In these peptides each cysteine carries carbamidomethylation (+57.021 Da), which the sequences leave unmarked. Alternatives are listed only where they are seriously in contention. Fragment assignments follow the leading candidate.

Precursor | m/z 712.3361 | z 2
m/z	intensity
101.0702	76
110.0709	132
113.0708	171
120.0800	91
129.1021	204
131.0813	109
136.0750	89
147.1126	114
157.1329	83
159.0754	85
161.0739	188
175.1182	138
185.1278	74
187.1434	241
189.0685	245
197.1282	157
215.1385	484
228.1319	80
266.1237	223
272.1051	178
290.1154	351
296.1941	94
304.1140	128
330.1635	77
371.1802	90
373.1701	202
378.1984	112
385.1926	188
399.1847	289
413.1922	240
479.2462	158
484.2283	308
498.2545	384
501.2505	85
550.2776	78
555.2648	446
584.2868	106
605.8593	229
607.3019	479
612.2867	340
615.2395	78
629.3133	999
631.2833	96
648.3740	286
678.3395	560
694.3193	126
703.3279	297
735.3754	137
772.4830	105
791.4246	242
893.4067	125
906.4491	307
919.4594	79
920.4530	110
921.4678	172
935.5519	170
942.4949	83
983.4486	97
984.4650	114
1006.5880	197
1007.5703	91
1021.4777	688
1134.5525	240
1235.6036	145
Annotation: 1021.4777 [y11], 678.3395 [y8], 607.3019 [y7], 290.1154 [b3], 906.4491 [y10], 703.3279 [p-H2O++], 189.0685 [b2], 791.4246 [y9], 1134.5525 [y12], 129.1021 [y1-H2O], 385.1926 [b4-H2O], 161.0739 [a2], 272.1051 [b3-H2O], 479.2462 [y5], 1235.6036 [y13], 147.1126 [y1], 378.1984 [y4], 615.2395 [b6-H2O], 550.2776 [y6], 330.1635 [internal TLD]
Interpretation: GMTLDDLAGATGSSK (99%)
Molecular formula: C57H98N16O24S
Theoretical neutral mass: 1422.6661 Da
Precursor error: -5.9 ppm
Backbone bonds with an ion: 11 of 14
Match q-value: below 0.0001
Protein match: Helix-turn-helix transcriptional regulatory protein (RL2180, Q1MH94)
Residues: 18-32
Neutral mass: 1422.658 Da
Stretches of unproven order: G1-M2, G12-S14

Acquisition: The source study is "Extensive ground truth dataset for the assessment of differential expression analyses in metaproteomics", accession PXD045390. Digest: trypsin. Tandem mass spectra were obtained on Orbitrap Exploris 480 by means of HCD fragmentation.